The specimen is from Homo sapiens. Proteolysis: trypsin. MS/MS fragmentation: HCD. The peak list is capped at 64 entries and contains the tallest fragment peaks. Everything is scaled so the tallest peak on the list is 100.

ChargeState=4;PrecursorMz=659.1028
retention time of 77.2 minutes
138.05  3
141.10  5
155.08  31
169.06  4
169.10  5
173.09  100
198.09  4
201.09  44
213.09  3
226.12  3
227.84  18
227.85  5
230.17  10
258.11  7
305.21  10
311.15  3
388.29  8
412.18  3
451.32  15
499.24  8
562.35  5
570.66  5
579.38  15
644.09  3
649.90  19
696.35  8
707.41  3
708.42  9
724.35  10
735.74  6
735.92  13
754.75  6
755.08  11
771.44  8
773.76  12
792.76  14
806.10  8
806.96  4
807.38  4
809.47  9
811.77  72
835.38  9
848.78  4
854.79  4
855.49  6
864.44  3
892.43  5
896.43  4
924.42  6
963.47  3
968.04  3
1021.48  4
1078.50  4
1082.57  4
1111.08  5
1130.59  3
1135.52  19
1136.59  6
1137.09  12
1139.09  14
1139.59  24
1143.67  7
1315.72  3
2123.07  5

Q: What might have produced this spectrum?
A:
#1 AEGGGGGGRPGAPAAGDGK(tmtpro)TEQK(tmtpro) (confidence 0.99)

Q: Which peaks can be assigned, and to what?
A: y1+ at 451.32, y2+ at 579.38, y3+ at 708.42, y4+ at 809.47, y6++ at 649.90, y7++ at 707.41, y8++ at 735.92, y9++ at 771.44, y10++ at 806.96, y11++ at 855.49, y11+++ at 570.66, y14++ at 968.04, y17+++ at 735.74, y18+++ at 754.75, y19+++ at 773.76, y20+++ at 792.76, y21+++ at 811.77, y22+++ at 854.79, b2+ at 201.09, b3+ at 258.11, b12+ at 924.42, b13+ at 1021.48, y2-NH3+ at 562.35, b11-H2O+ at 835.38, a2+ at 173.09, a12+ at 896.43, internal AP-CO at 141.10, internal PG at 155.08, internal AP at 169.10, internal PGA at 226.12, internal PAAGD at 412.18, whole tag at 305.21, y18+++ 13C at 755.08

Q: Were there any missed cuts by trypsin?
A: Uncut after K19; total 1.